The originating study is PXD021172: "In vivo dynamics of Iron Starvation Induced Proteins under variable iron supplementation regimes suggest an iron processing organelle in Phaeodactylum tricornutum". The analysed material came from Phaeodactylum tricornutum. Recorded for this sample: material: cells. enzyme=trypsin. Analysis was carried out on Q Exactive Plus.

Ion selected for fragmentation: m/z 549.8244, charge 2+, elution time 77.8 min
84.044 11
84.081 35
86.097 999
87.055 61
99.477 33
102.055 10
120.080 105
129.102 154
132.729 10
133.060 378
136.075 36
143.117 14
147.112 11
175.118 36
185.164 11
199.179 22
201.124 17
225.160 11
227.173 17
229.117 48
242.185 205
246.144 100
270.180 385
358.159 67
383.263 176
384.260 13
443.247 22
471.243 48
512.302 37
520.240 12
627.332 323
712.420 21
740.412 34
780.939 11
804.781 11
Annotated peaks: {"y1": 133.06, "y2": 246.14, "b2": 270.18, "b3": 383.26, "b4": 512.30, "b5": 627.33, "b6": 740.41, "y2-NH3": 229.12, "a1": 129.10, "a2": 242.19, "a6": 712.42, "LI-CO internal": 199.18, "LI internal": 227.17, "IED internal": 358.16, "LIED internal": 471.24, "immonium E-H2O": 84.04, "immonium L/I": 86.10, "immonium N": 87.06, "immonium E": 102.06}
Likeliest peptide: [+57.0215]-VLIEDIIIN 0.75; alternatively something unlisted 0.25